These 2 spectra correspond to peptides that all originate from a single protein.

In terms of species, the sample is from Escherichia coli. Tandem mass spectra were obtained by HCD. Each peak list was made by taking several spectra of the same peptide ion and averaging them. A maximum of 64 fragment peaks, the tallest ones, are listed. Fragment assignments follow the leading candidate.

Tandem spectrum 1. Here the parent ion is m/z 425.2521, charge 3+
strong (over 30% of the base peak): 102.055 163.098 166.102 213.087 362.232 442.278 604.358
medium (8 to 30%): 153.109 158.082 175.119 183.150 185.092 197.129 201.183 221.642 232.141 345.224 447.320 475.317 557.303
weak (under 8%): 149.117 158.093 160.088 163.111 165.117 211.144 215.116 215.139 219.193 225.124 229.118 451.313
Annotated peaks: {"175.119": "y1 +R", "232.141": "y2 +G", "345.224": "y3 +I", "442.278": "y4 +P", "221.642": "y4^2", "557.303": "y5 +D", "362.232": "b1 +(itraq8)-G", "475.317": "b2 +I", "604.358": "b3 +E", "158.093": "y1-17", "215.116": "y2-17", "447.320": "a2", "183.150": "int. PI-28", "185.092": "int. DP-28", "211.144": "int. PI", "213.087": "int. DP", "229.118": "int. ID", "102.055": "immonium E"}
Proposed peptide: (itraq8)-GIEIDPIGR (99%)

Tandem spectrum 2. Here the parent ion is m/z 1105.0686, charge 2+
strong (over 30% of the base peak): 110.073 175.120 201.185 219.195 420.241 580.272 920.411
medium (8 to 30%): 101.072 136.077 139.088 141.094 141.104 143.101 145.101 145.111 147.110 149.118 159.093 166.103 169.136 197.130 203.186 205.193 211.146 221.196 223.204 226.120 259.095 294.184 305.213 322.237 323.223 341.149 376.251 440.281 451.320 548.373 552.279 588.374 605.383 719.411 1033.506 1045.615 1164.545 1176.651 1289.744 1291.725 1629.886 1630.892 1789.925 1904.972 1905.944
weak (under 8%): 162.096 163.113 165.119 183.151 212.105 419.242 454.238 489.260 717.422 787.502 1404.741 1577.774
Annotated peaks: {"175.120": "y1 +R", "605.383": "y5", "1045.615": "y9", "1176.651": "y10 +M", "1289.744": "y11 +I", "1629.886": "y14 +PQD", "1789.925": "y15 +C(cam)", "420.241": "b1 +(itraq8)-D", "580.272": "b2 +C(cam)", "920.411": "b5 +PQD", "1033.506": "b6 +I", "1164.545": "b7 +M", "552.279": "a2", "341.149": "int. PQD", "454.238": "int. PQDI", "101.072": "immonium Q", "305.213": "tag ion", "1630.892": "y14 isotope"}
Proposed peptide: (itraq8)-DC(cam)PQDIMPLTELFVAR (99%)

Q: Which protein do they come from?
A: HTH-type transcriptional regulatory protein TyrR (tyrR, P07604).

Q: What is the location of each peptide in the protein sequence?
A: GIEIDPIGR (30-38), DCPQDIMPLTELFVAR (372-387).

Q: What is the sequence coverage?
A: Residues covered: 25; residues in the protein: 513; coverage: 5%.